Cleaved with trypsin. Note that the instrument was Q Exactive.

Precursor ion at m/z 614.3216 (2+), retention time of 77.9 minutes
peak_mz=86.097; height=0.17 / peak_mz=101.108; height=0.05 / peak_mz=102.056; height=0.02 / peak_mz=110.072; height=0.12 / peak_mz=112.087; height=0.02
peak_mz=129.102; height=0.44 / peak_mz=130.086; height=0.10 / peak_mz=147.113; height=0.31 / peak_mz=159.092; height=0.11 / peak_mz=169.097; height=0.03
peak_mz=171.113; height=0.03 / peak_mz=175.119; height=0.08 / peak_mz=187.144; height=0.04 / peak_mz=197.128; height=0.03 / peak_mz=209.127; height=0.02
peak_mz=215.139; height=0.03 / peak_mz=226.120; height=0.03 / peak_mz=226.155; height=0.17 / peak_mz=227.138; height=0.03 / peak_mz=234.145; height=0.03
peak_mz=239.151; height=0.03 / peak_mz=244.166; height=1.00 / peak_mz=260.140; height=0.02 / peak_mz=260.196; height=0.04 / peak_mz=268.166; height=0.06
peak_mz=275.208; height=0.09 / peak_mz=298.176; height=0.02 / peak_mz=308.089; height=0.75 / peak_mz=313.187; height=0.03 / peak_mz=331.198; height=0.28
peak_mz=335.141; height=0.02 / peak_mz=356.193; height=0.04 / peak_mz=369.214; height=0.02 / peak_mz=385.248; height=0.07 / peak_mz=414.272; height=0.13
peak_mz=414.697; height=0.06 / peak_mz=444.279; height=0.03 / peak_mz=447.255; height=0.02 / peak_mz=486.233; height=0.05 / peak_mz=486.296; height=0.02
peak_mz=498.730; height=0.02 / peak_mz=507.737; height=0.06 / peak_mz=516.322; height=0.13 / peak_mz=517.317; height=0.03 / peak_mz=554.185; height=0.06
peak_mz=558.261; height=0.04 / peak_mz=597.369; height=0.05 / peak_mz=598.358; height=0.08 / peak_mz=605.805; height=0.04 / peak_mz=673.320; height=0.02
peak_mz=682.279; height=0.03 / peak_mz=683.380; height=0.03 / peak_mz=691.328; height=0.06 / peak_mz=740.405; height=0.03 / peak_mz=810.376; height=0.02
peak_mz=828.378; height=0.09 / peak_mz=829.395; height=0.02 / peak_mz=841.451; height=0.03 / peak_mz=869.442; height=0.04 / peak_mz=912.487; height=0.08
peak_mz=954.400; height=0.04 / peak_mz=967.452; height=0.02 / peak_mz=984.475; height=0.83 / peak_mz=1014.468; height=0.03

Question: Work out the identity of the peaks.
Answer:
y1: 147.113
y2: 244.166
b6: 683.380
b7: 740.405
b8: 869.442
b9: 984.475
y1-H2O: 129.102
y1-NH3: 130.086
y2-H2O: 226.155
y2-NH3: 227.138
b2-NH3: 239.151
b9-NH3: 967.452
a8: 841.451
parent-NH3^2: 605.805
int. ALNG: 356.193
imm L/I: 86.097
imm K: 101.108
imm E: 102.056
imm R-NH3: 112.087

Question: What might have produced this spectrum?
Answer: VREALNGEDPK (99%)
Likely co-fragmented peptide: LTWHEDGDKK [z=2] - b2 215.139, y2 275.208, y4 447.255, y6 691.328, b8 954.400, y8 1014.468